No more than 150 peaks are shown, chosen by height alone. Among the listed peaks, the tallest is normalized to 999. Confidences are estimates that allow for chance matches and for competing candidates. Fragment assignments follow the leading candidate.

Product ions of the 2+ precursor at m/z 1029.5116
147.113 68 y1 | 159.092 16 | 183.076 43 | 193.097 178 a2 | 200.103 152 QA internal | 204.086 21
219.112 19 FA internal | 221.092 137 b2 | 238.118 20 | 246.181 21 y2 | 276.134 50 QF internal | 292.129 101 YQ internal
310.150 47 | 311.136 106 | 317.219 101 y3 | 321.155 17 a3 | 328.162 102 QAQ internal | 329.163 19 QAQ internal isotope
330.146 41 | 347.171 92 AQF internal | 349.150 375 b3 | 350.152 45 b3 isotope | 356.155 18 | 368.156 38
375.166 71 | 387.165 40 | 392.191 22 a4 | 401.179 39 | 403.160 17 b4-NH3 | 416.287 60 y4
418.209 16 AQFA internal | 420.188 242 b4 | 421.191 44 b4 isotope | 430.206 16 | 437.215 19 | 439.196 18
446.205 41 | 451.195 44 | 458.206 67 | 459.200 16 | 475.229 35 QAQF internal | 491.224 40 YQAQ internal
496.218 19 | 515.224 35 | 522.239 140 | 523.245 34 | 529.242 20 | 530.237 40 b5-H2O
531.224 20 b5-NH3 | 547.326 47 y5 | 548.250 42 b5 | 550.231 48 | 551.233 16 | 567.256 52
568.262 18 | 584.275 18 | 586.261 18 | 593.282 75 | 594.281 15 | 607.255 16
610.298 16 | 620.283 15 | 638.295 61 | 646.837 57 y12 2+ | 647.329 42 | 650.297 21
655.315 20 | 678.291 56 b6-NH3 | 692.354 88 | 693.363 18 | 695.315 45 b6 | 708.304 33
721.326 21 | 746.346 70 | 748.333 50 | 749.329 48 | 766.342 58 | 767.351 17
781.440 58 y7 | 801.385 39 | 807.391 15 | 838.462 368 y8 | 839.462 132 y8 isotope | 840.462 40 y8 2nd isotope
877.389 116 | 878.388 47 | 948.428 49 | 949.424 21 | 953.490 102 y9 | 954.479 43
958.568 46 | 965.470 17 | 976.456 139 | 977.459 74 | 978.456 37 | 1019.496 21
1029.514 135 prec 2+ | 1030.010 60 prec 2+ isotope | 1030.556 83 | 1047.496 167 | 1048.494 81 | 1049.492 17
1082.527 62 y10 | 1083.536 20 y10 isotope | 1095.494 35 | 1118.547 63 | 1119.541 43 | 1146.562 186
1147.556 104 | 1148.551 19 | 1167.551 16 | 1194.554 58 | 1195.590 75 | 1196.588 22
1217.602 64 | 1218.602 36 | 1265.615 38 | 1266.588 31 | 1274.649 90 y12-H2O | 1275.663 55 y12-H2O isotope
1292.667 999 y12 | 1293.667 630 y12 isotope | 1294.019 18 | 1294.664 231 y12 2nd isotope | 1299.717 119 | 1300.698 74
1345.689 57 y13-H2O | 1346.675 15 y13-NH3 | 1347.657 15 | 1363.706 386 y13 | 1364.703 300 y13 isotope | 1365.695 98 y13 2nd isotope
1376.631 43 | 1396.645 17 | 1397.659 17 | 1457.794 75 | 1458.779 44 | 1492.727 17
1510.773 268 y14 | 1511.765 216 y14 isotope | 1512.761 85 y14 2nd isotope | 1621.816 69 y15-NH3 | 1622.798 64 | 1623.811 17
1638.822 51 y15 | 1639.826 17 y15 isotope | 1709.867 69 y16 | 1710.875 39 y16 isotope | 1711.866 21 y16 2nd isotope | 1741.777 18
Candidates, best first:
* GYQAQFAPLEDGPHMVAVK (confidence 0.99)
Formula: C93H140N24O27S
Precursor mass error: +2.2 ppm
Protein match: Uncharacterized protein (DPMN_118122, A0A9D4JN80)
Residues: 2349-2367
Order not fixed by the main ion series: G1-Y2, P8-L9, P13-H14

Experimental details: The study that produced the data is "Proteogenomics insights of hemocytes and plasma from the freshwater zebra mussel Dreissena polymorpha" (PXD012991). organism=Dreissena polymorpha. Proteogenomic study of zebra mussel hemolymph combining RNA-seq-derived protein databases with shotgun proteomics to discover immune proteins in hemocytes and plasma. Four hemolymph-derived protein samples were analysed. Enzymatic digestion was performed using trypsin. Mass spectrometer used: Q Exactive.